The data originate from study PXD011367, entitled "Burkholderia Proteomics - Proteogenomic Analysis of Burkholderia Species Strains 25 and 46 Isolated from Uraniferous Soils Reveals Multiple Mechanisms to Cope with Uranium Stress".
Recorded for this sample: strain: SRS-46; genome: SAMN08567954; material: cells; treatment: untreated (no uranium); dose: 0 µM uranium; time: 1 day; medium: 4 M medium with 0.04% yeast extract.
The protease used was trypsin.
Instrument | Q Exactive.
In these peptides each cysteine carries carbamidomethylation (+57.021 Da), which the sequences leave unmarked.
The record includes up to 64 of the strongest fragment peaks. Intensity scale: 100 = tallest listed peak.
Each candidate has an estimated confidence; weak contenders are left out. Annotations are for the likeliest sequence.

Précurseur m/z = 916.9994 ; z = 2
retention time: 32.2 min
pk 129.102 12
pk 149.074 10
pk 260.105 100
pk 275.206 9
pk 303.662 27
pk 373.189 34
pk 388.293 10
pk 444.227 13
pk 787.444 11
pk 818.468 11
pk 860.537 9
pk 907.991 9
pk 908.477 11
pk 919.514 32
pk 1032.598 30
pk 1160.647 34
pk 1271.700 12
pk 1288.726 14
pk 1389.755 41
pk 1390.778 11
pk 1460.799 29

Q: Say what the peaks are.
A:
275.206,y2
388.293,y3
818.468,y7
919.514,y8
1032.598,y9
1160.647,y10
1288.726,y11
1389.755,y12
1460.799,y13
787.444,y14^2+
260.105,b2
373.189,b3
444.227,b4
129.102,y1-H2O
1271.700,y11-NH3
907.991,parent-H2O^2+
908.477,parent-NH3^2+

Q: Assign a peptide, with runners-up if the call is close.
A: MQLATQQLTNTSQLKK, confident

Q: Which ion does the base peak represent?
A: You are looking at b2 at m/z 260.105, which corresponds to the first 2 residues (MQ), charge 1+.

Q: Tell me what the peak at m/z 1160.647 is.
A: At m/z 1160.647: y10, corresponding to the last 10 residues (QLTNTSQLKK), charge 1+.